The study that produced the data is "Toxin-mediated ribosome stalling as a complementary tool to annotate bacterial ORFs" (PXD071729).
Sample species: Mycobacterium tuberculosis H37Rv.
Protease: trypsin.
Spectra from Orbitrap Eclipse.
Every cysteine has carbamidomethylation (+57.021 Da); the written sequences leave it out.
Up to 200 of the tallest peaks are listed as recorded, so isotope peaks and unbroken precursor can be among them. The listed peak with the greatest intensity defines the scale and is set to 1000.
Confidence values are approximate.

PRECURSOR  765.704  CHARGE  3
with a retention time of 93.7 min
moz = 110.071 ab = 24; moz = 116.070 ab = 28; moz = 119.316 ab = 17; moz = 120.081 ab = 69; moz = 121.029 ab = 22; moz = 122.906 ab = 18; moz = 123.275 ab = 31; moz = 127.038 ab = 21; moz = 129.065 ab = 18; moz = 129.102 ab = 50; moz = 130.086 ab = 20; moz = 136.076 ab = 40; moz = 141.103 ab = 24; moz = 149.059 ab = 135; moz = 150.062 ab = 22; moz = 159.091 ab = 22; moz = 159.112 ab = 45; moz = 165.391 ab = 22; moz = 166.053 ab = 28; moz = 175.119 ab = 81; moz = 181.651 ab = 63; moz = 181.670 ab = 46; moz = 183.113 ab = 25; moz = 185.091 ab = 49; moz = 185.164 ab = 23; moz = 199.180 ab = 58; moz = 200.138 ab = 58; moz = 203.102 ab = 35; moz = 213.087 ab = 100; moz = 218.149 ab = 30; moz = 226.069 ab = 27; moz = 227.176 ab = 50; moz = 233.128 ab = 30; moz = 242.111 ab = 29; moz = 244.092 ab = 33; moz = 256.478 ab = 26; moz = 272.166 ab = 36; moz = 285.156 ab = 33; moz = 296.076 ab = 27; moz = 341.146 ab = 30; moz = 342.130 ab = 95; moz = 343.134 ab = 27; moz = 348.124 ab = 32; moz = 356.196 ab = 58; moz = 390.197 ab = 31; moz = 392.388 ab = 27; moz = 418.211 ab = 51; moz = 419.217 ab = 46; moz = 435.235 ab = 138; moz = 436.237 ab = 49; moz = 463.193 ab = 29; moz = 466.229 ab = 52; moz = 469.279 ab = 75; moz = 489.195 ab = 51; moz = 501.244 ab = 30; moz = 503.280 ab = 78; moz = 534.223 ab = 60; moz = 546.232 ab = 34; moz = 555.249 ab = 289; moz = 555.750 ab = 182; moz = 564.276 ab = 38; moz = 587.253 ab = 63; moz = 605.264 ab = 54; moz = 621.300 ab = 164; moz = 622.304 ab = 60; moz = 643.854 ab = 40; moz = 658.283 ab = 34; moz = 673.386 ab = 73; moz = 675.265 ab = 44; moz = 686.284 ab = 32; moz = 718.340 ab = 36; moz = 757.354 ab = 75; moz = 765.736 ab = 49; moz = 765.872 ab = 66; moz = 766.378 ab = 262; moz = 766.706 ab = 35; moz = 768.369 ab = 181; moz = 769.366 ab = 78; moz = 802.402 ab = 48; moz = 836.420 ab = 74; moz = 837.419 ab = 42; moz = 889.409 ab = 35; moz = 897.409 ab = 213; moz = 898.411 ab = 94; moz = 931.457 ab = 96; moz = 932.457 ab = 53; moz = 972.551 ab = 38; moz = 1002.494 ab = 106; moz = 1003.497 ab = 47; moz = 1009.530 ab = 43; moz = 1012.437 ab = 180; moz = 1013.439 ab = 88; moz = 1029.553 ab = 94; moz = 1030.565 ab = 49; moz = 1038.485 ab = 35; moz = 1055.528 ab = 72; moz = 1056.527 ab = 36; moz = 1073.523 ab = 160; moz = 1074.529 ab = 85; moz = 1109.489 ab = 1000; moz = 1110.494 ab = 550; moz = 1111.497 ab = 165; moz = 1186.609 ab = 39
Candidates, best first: {"VGQALSVM(+15.99)EAAIPDEFGEPYR": "very high, 99%"}
Modified residues: oxidation on M8 | Molecular formula: C101H155N25O34S | Matched intensity: 65% | Backbone bonds with an ion: 15 of 20 | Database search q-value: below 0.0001 | Protein: Probable conserved ATP-binding protein ABC transporter (Rv3197, O53343) | Protein's organism: Mycobacterium tuberculosis | Stretches of unproven order: V1-Q3, S6-M8, P19-Y20
What each peak is: 120.081 (imm. F) | 129.102 (a2) | 136.076 (imm. Y) | 175.119 (y1) | 185.091 (int(PD-CO)) | 213.087 (int(PD)) | 285.156 (b3) | 342.130 (int(PDE)) | 343.134 (int(PDE)+i) | 348.124 (int(M(+15.99)EA)) | 356.196 (b4) | 418.211 (y3-NH3) | 435.235 (y3) | 436.237 (y3+i) | 469.279 (b5) | 489.195 (int(PDEF)) | 555.249 (y9²⁺) | 555.750 (y9²⁺+i) | 564.276 (y4) | 621.300 (y5) | 622.304 (y5+i) | 675.265 (int(PDEFGE)) | 768.369 (y6) | 769.366 (y6+i) | 802.402 (b8) | 897.409 (y7) | 898.411 (y7+i) | 931.457 (b9) | 932.457 (b9+i) | 1002.494 (b10) | 1003.497 (b10+i) | 1009.530 (b11-CH4SO) | 1012.437 (y8) | 1013.439 (y8+i) | 1055.528 (b11-H2O) | 1056.527 (b11-H2O+i) | 1073.523 (b11) | 1074.529 (b11+i) | 1109.489 (y9) | 1110.494 (y9+i) | 1111.497 (y9+2i) | 1186.609 (b12)